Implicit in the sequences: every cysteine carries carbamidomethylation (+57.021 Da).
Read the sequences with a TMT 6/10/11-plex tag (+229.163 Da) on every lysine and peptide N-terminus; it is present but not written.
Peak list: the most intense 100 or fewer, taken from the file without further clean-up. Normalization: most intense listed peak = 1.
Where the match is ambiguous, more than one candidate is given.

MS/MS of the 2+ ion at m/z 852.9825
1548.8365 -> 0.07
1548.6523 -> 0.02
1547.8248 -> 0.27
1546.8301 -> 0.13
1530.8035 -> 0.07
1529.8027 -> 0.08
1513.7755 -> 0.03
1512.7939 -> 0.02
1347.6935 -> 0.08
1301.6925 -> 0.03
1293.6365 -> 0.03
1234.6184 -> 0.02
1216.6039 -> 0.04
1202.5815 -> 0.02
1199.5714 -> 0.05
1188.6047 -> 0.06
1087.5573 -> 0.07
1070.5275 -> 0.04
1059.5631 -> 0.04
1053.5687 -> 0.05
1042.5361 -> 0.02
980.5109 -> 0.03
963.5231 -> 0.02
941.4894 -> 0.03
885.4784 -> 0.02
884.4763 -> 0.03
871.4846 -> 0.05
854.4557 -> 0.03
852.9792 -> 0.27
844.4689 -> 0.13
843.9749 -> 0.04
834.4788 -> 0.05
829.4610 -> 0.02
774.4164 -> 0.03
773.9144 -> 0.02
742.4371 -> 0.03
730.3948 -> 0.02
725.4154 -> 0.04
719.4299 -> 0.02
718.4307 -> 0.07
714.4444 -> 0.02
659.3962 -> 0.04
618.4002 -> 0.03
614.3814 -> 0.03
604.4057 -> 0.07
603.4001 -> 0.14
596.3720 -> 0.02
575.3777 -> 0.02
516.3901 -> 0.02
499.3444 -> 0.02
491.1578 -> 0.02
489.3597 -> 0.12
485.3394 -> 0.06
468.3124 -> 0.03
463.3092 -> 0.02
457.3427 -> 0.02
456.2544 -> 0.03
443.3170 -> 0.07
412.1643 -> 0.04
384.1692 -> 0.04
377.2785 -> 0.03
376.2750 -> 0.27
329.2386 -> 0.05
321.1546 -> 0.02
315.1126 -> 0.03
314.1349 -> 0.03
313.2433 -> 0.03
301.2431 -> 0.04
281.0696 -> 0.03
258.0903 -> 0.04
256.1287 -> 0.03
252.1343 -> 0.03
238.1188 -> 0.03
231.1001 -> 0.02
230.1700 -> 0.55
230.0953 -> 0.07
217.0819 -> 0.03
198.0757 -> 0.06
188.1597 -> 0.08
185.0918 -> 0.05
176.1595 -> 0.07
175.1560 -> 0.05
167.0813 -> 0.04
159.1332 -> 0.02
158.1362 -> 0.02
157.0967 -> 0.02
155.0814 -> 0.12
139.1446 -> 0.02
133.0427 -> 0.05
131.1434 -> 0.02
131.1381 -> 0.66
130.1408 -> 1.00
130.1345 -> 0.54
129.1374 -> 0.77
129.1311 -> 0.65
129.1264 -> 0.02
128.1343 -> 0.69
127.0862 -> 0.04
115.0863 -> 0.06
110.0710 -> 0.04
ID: VRQEESEQ(+0.98)IK
Conf.: 0.99
Modifications: deamidation on Q8; Chemical formula: C67[13C]8H127N17[15N]2O25; Calculated mass: 1703.9460 Da; Precursor mass error: +2.6 ppm; Explained intensity: 69%; Bond coverage: 7 of 9; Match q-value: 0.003; From protein: Keratin, type II cytoskeletal 7 (KRT7, P08729); Species: Homo sapiens
Fragment ions: 128.13 [tag reporter], 129.13 [tag reporter], 129.13 [tag reporter], 129.14 [tag reporter], 130.13 [tag reporter], 130.14 [tag reporter], 131.14 [tag reporter], 131.14 [tag reporter], 230.17 [whole tag], 301.24 [a1], 329.24 [b1], 376.28 [y1], 377.28 [y1 isotope], 457.34 [a2], 468.31 [b2-NH3], 485.34 [b2], 489.36 [y2], 596.37 [b3-NH3], 618.40 [y3], 714.44 [a4], 725.42 [b4-NH3], 742.44 [b4], 834.48 [y5], 843.97 [p-H2O^2+], 844.47 [p-NH3^2+], 852.98 [p^2+], 871.48 [b5], 941.49 [b6-NH3], 963.52 [y6], 1059.56 [a7], 1070.53 [b7-NH3], 1087.56 [b7], 1188.60 [a8], 1199.57 [b8-NH3], 1216.60 [b8]

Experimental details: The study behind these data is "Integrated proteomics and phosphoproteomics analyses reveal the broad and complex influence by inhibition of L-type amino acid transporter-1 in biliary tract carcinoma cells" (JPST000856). Sample: Homo sapiens. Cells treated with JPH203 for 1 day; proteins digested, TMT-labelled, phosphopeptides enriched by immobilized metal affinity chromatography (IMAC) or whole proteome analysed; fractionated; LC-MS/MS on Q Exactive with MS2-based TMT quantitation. The sample: strain: KKU-213; material: biliary tract cancer cells; extract: whole proteome. Proteins were cut into peptides with trypsin. MS used: Q Exactive.